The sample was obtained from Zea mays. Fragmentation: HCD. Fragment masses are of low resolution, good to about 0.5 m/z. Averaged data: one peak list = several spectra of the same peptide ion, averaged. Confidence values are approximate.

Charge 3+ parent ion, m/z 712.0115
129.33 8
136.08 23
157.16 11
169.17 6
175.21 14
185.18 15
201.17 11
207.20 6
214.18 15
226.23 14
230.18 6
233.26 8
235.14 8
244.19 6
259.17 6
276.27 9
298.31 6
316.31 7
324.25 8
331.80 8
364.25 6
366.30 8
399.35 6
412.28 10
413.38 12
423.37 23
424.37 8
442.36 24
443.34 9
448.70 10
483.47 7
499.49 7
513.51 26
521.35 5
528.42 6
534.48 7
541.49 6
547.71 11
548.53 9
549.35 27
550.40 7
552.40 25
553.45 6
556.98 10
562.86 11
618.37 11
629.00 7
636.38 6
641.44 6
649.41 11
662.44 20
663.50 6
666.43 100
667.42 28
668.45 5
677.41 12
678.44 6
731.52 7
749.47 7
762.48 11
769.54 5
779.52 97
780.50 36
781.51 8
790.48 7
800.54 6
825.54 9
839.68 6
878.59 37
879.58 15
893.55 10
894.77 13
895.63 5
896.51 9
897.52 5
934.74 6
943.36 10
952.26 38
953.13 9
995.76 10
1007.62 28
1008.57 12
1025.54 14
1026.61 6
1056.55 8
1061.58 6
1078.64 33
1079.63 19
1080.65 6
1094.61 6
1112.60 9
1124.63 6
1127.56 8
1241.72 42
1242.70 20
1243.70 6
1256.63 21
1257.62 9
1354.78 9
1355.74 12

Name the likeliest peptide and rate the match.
{"GSSPQADHIYAEVLNEFTR": "almost certain, 99%"}

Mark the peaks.
  136.08 imm(Y)
  157.16 y1-H2O
  175.21 y1
  214.18 b3-H2O
  259.17 y2-NH3
  276.27 y2
  423.37 y3
  424.37 y3 M+1
  528.42 b6
  552.40 y4
  553.45 y4 M+1
  629.00 b12²⁺
  649.41 y5-NH3
  666.43 y5
  667.42 y5 M+1
  762.48 y6-NH3 or b8-H2O
  779.52 y6
  839.68 y14²⁺
  878.59 y7
  879.58 y7 M+1
  893.55 b9
  952.26 y16²⁺
  995.76 y17²⁺
  1007.62 y8
  1008.57 y8 M+1
  1056.55 b10
  1061.58 y9-NH3
  1078.64 y9
  1079.63 y9 M+1
  1127.56 b11
  1241.72 y10
  1242.70 y10 M+1
  1256.63 b12
  1257.62 b12 M+1
  1354.78 y11
  1355.74 b13

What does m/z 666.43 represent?
m/z 666.43: y5, the last 5 residues (NEFTR), charge 1+.

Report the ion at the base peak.
m/z 666.43, ion y5, the last 5 residues (NEFTR), charge 1+.

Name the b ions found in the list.
b6, b9, b10, b11, b12 and b13.